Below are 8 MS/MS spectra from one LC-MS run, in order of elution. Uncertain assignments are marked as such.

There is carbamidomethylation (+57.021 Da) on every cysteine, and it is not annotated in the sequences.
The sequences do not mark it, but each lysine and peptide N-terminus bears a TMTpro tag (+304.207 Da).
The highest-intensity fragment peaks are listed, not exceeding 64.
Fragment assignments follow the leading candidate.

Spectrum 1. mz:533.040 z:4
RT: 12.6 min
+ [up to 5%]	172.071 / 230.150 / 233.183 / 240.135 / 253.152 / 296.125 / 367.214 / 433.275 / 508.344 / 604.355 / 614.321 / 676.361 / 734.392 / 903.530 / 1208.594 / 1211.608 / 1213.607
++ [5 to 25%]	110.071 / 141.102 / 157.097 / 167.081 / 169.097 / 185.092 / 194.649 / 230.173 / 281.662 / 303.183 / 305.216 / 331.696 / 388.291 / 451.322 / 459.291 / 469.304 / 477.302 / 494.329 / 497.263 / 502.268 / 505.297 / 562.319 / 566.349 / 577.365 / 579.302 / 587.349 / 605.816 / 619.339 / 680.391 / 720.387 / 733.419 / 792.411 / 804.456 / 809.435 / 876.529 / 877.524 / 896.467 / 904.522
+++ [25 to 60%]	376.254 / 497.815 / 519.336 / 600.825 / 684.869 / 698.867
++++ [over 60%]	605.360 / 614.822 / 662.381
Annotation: y_1 = 451.322, y_2 = 508.344, y_3 = 605.360, y_3 2+ = 303.183, y_4 = 662.381, y_4 2+ = 331.696, y_5 = 733.419, y_5 2+ = 367.214, y_6 = 804.456, b_1 = 376.254, b_2 = 505.297, b_3 = 562.319, b_4 = 619.339, b_5 = 676.361, b_9 2+ = 502.268, b_11 2+ = 579.302, b_12 2+ = 614.822, b_14 2+ = 698.867, b_15 2+ = 734.392, y_3-H2O = 587.349, b_12-NH3 = 1211.608, b_12-H2O 2+ = 605.816, a_2 = 477.302, internal AP-CO = 141.102, internal AP = 169.097, internal GGG = 172.071, internal APA = 240.135, intact tag = 305.216
Potential peptides:
  AEGGGGGGRPGAPAAGD(-h2o)GK [probable, 90%]
Modifications: dehydration on D17; Elemental formula: C77[13C]14H147N25[15N]4O29; Backbone bonds with an ion: 14 of 18; Protein match: Heterogeneous nuclear ribonucleoprotein U (HNRNPU, Q00839)

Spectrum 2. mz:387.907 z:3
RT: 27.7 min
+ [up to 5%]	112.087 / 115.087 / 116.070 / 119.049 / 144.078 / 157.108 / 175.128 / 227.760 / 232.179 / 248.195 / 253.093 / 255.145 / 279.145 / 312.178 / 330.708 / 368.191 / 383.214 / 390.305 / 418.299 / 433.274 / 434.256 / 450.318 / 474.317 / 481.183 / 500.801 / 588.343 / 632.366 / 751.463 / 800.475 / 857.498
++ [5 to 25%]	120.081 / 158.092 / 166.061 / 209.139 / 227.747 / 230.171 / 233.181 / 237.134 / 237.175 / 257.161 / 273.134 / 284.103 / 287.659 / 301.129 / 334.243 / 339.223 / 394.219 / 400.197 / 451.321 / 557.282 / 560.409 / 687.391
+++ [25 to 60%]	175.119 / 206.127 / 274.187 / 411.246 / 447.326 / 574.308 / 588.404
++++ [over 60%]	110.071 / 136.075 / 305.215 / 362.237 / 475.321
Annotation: y_1 = 175.119, y_2 = 274.187, y_3 = 411.246, y_3 2+ = 206.127, y_4 = 574.308, y_4 2+ = 287.659, y_5 = 687.391, y_6 = 800.475, b_1 = 362.237, b_2 = 475.321, b_3 = 588.404, b_4 = 751.463, y_1-H2O = 157.108, y_1-NH3 = 158.092, y_2-NH3 = 257.161, y_3-NH3 = 394.219, y_4-NH3 = 557.282, y_4-NH3 2+ = 279.145, a_1 = 334.243, a_2 = 447.326, a_3 = 560.409, internal HV-CO = 209.139, internal HV = 237.134, internal YH-CO = 273.134, internal YH = 301.129, internal YHV = 400.197, imm. H = 110.071, imm. R-NH3 = 112.087, imm. Y = 136.075, intact tag = 305.215
Potential peptides:
  GLLYHVR [confident, 99%]
Modifications: only the fixed ones; Elemental formula: C48[13C]7H89N13[15N]2O12; Backbone bonds with an ion: 6 of 6; Protein match: Coatomer subunit gamma-1 (COPG1, Q9Y678); Specificity: one end was not made by the enzyme

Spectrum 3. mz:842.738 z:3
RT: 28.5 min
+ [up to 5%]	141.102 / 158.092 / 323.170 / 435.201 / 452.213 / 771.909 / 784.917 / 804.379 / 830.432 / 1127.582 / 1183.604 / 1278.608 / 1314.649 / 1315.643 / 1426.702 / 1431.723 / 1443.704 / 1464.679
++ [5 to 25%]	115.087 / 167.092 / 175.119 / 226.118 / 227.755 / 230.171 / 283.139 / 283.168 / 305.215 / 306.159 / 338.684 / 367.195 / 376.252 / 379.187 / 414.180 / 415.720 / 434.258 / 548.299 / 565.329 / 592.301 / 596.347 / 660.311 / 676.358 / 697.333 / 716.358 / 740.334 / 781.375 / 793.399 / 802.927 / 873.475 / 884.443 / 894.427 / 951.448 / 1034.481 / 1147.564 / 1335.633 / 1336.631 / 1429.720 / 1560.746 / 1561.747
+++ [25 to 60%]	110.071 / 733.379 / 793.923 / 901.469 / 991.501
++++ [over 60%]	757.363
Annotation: y_1 = 175.119, y_2 = 306.159, y_3 = 435.201, y_5 = 660.311, y_6 = 757.363, y_6 2+ = 379.187, y_7 = 894.427, y_8 = 951.448, b_1 = 434.258, b_2 = 548.299, b_3 = 676.358, b_4 = 733.379, b_5 = 830.432, b_6 = 901.469, b_9 = 1183.604, b_10 = 1314.649, y_1-NH3 = 158.092, y_6-NH3 = 740.334, y_9-CH4SO = 1034.481, y_10-CH4SO = 1147.564, y_11-CH4SO = 1278.608, y_12-CH4SO = 1335.633, y_14-CH4SO = 1560.746, b_4-NH3 = 716.358, b_6-NH3 = 884.443, a_6 = 873.475, internal PQ = 226.118, internal QGP = 283.139, internal PPQ = 323.170, internal PQGM = 414.180, internal PPQE = 452.213, imm. H = 110.071, intact tag = 305.215, b_10 iso1 = 1315.643, y_12-CH4SO iso1 = 1336.631, y_14-CH4SO iso1 = 1561.747
Potential peptides:
  ENQGPAPQGMIM(ox)GHPPQEMR picked at isotope +1 [likely, 80%]
  ENQGPAPQGM(ox)IMGHPPQEMR picked at isotope +1 [unlikely, 15%]
Same sequence; the site is what is uncertain.
Protein match: pre-mRNA 3' end processing protein WDR33 (WDR33, Q9C0J8)

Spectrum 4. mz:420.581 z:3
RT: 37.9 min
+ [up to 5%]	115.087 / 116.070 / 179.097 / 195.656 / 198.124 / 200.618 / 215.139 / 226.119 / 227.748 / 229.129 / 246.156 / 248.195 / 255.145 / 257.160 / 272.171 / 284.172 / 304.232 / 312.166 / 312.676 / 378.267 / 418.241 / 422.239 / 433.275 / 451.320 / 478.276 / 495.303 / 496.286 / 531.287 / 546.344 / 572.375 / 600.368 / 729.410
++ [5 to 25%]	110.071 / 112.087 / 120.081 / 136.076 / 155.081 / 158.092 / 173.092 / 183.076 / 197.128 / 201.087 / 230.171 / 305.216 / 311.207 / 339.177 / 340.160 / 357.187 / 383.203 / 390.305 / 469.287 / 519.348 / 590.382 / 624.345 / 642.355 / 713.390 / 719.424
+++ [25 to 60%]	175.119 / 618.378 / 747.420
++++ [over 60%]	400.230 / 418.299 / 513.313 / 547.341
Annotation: y_1 = 175.119, y_2 = 246.156, y_4 = 400.230, y_4 2+ = 200.618, y_5 = 513.313, y_5 2+ = 257.160, y_6 = 642.355, y_7 = 713.390, b_1 = 418.299, b_2 = 547.341, b_3 = 618.378, b_4 = 747.420, y_1-NH3 = 158.092, y_2-NH3 = 229.129, y_3-NH3 = 312.166, y_4-NH3 = 383.203, y_5-H2O = 495.303, y_5-NH3 = 496.286, y_6-H2O = 624.345, y_6-H2O 2+ = 312.676, b_3-H2O = 600.368, b_4-H2O = 729.410, a_1 = 390.305, a_2 = 519.348, a_3 = 590.382, a_4 = 719.424, internal AT(-h2o) = 155.081, internal EA-CO = 173.092, internal EA-H2O = 183.076, internal EA = 201.087, internal AT(-h2o)A = 226.119, imm. R-NH3 = 112.087, intact tag = 305.216
Potential peptides:
  LEAELAT(-h2o)AR [probable, 90%]
Modifications: dehydration on T7; Elemental formula: C49[13C]7H95N13[15N]2O17; Backbone bonds with an ion: 7 of 8; Protein match: Angiomotin (AMOT, Q4VCS5)

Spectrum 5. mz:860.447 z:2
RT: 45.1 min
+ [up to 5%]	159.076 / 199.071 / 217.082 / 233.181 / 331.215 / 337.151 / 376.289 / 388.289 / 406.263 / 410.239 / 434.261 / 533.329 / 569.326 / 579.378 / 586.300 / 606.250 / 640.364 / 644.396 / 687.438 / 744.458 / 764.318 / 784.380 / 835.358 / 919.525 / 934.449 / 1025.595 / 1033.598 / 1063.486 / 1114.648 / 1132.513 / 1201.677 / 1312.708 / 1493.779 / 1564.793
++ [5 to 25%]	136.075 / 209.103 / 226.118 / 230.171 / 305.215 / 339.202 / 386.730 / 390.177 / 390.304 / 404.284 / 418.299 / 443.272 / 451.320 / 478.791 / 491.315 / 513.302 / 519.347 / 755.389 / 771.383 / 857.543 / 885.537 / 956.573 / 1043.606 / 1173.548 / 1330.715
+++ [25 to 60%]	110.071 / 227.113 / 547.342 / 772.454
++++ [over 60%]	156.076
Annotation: y_1 = 156.076, y_2 = 227.113, y_3 = 390.177, y_5 = 606.250, y_7 = 764.318, y_8 = 835.358, y_11 = 1173.548, b_1 = 418.299, b_2 = 547.342, b_3 = 644.396, b_4 = 772.454, b_5 = 885.537, b_6 = 956.573, b_7 = 1043.606, b_8 = 1114.648, b_9 = 1201.677, b_10 = 1330.715, b_11 = 1493.779, y_2-H2O = 209.103, b_7-H2O = 1025.595, b_10-H2O = 1312.708, a_1 = 390.304, a_2 = 519.347, a_4 = 744.458, a_5 = 857.543, internal AS = 159.076, internal SE-H2O = 199.071, internal SE = 217.082, internal PQ = 226.118, internal PQI = 339.202, internal PQIA = 410.239, imm. H = 110.071, imm. Y = 136.075, intact tag = 305.215
Potential peptides:
  LEPQIASASEYAH [confident, 99%]
Modifications: only the fixed ones; Elemental formula: C70[13C]7H119N17[15N]2O25; Backbone bonds with an ion: 12 of 12; Protein match: Perilipin-3 (PLIN3, O60664); Specificity: one end was not made by the enzyme

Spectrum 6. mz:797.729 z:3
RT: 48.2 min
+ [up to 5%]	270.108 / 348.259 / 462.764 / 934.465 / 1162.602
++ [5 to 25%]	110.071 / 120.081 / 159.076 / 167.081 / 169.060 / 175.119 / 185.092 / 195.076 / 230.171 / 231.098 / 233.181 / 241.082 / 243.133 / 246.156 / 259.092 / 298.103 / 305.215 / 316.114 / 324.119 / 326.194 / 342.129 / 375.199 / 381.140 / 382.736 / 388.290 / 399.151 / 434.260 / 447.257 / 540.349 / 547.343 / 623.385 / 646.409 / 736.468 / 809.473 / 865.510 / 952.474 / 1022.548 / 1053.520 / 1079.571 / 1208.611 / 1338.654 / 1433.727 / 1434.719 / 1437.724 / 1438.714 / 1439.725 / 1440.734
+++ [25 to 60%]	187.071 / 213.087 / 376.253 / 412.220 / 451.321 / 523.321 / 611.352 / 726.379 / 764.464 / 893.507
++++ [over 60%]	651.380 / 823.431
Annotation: y_1 = 451.321, y_2 = 611.352, y_3 = 726.379, y_4 = 823.431, y_4 2+ = 412.220, y_5 = 952.474, y_6 = 1053.520, b_1 = 376.253, b_2 = 523.321, b_3 = 651.380, b_4 = 764.464, b_5 = 893.507, b_6 = 1022.548, b_7 = 1079.571, b_8 = 1208.611, b_10 = 1438.714, y_5-H2O = 934.465, a_1 = 348.259, a_3 = 623.385, a_4 = 736.468, a_5 = 865.510, internal EG-CO = 159.076, internal EG-H2O = 169.060, internal PD-CO = 185.092, internal EG = 187.071, internal PD = 213.087, internal ET = 231.098, internal EE-H2O = 241.082, internal LE = 243.133, internal EE = 259.092, internal EEG-H2O = 298.103, internal EEG = 316.114, internal EPD-H2O = 324.119, internal EPD = 342.129, imm. F = 120.081, intact tag = 305.215, b_10 iso1 = 1439.725, b_10 iso2 = 1440.734
Potential peptides:
  AFQLEEGEETEPDCK picked at isotope +1 [confident, 99%]
Modifications: only the fixed ones; Elemental formula: C90[13C]14H162N20[15N]4O37S; Backbone bonds with an ion: 14 of 14; Protein match: Coilin (COIL, P38432)

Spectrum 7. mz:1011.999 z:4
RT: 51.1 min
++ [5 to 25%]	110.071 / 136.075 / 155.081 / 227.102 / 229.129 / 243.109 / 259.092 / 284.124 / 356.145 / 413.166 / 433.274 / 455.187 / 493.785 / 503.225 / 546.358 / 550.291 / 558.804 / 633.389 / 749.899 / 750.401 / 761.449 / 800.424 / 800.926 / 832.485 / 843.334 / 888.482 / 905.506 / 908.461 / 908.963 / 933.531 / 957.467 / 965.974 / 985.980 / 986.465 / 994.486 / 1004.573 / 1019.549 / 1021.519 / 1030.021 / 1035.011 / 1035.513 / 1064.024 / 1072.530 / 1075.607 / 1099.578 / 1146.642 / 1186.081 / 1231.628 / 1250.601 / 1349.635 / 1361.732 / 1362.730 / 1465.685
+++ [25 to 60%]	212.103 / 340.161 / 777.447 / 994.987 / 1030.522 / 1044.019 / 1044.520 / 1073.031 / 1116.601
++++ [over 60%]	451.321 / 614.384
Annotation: y_1 = 451.321, y_2 = 614.384, y_3 = 777.447, y_4 = 905.506, y_5 = 1019.549, y_6 = 1116.601, y_6 2+ = 558.804, y_7 = 1231.628, b_1 = 433.274, b_2 = 546.358, b_3 = 633.389, b_4 = 761.449, b_5 = 832.485, b_6 = 933.531, b_7 = 1004.573, b_8 = 1075.607, b_9 = 1146.642, b_11 = 1361.732, b_12 2+ = 749.899, b_13 2+ = 800.424, b_15 2+ = 908.461, b_16 2+ = 965.974, b_17 2+ = 994.486, b_18 2+ = 1044.019, b_19 2+ = 1072.530, y_4-NH3 = 888.482, y_6-NH3 = 1099.578, y_6-NH3 2+ = 550.291, b_16-NH3 2+ = 957.467, b_17-NH3 2+ = 985.980, b_18-H2O 2+ = 1035.011, b_18-NH3 2+ = 1035.513, b_19-NH3 2+ = 1064.024, b_24-NH3 2+ = 1349.635, internal GP = 155.081, internal PN = 212.103, internal PE = 227.102, internal NQ = 243.109, internal EE = 259.092, internal GPE = 284.124, internal HTT = 340.161, internal PEE = 356.145, internal GPEE = 413.166, internal HTTD = 455.187, internal PNQY = 503.225, imm. H = 110.071, imm. Y = 136.075, b_12 2+ iso1 = 750.401, b_13 2+ iso1 = 800.926, b_15 2+ iso1 = 908.963, b_17 2+ iso1 = 994.987, b_18 2+ iso1 = 1044.520, b_19 2+ iso1 = 1073.031, b_11 iso1 = 1362.730
Potential peptides:
  QLSQATAAATNHTTDN(deam)GVGPEEESVDPNQYYK [probable, 95%]
Modifications: deamidation on N16; Elemental formula: C160[13C]14H268N42[15N]4O64; Backbone bonds with an ion: 24 of 31; Protein match: Lysine--tRNA ligase (KARS1, Q15046)

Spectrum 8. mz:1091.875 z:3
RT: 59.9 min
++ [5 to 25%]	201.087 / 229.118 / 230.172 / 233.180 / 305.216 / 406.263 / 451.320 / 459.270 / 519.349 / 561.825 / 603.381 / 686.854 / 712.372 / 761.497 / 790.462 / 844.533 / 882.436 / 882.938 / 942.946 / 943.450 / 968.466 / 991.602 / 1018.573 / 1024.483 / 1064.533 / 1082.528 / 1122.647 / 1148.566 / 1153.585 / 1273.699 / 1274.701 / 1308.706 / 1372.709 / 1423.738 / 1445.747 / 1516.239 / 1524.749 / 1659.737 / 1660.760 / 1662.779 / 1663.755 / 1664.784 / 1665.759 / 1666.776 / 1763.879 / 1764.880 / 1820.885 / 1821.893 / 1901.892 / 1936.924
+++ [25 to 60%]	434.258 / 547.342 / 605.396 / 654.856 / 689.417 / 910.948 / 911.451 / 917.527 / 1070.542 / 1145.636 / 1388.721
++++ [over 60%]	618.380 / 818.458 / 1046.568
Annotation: y_1 = 451.320, y_3 = 605.396, y_4 = 761.497, y_9 = 1372.709, y_9 2+ = 686.854, y_14 2+ = 942.946, b_1 = 434.258, b_2 = 547.342, b_3 = 618.380, b_4 = 689.417, b_5 = 818.458, b_6 = 917.527, b_7 = 1046.568, b_8 = 1145.636, b_9 = 1273.699, b_10 = 1388.721, b_11 = 1445.747, y_7-CH4SO = 1122.647, y_9-CH4SO = 1308.706, y_9-CH4SO 2+ = 654.856, y_10-CH4SO = 1423.738, y_13-CH4SO = 1763.879, y_14-CH4SO = 1820.885, y_14-CH4SO 2+ = 910.948, a_1 = 406.263, a_2 = 519.349, a_5 = 790.462, a_7 = 1018.573, internal AE = 201.087, internal EV = 229.118, intact tag = 305.216, y_14-CH4SO 2+ iso1 = 911.451, y_14 2+ iso1 = 943.450, b_9 iso1 = 1274.701, y_13-CH4SO iso1 = 1764.880, y_14-CH4SO iso1 = 1821.893
Potential peptides:
  ELAAEVEVQDGPNEDGEM(ox)FMRPGK picked at isotope +1 [probable, 85%]
Modifications: oxidation on M18; Elemental formula: C127[13C]14H224N32[15N]4O48S2; Backbone bonds with an ion: 15 of 23; Protein match: Cytochrome c1, heme protein, mitochondrial (CYC1, P08574)

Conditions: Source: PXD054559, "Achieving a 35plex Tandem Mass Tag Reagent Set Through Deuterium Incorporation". Organism: Homo sapiens. Recorded for this sample: material: cells. Protein digestion was performed with trypsin. Fragmentation mode: HCD.